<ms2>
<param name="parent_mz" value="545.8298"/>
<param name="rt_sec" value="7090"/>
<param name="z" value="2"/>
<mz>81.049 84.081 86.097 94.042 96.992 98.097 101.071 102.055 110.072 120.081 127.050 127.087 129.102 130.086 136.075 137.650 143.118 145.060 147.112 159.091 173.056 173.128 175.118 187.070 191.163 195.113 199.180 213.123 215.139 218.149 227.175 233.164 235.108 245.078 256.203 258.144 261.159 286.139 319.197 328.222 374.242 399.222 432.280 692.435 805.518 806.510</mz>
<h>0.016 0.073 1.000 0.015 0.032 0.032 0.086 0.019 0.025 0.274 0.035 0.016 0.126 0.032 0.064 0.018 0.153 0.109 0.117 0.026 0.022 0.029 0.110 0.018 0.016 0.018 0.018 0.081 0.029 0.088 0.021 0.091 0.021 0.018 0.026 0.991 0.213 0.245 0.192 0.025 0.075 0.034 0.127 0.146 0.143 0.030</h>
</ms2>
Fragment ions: 147.112 [y1+]; 218.149 [y2+]; 319.197 [y3+]; 432.280 [y4+]; 692.435 [y6+]; 805.518 [y7+]; 173.056 [b1+]; 286.139 [b2+]; 399.222 [b3+]; 129.102 [y1-H2O+]; 130.086 [y1-NH3+]; 145.060 [a1+]; 258.144 [a2+]; 199.180 [internal LL-CO]; 215.139 [internal LT]; 227.175 [internal LL]; 233.164 [internal LF-CO]; 261.159 [internal LF]; 328.222 [internal ILT]; 374.242 [internal LLF]; 84.081 [Imm-K-NH3]; 86.097 [Imm-L/I]; 120.081 [Imm-F]
Interpretation: [+57.0215]-DLLFILTAK [probable]
PTMs: carbamidomethylation on the N-terminus
Calculated monoisotopic mass: 1089.6434 Da
Error: +1.5 ppm
Matched intensity: 82%
Cleavages seen: 7 of 8
From protein: DNA damage-binding protein 1 (DDB1, Q16531)
Position in protein: 75-83
Order not shown by the fragments: F4-I5

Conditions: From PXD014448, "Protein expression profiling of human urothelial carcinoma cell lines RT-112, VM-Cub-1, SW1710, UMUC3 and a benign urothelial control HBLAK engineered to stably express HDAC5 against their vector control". This one is from Homo sapiens. Recorded for this sample: strain: UM-UC-3; material: cultured cells; genotype: empty vector control; health: urothelial carcinoma; medium: DMEM GlutaMAX with 10% fetal calf serum. Proteolysis was carried out with trypsin. Peptides were fragmented with HCD and the spectra were recorded on Q Exactive.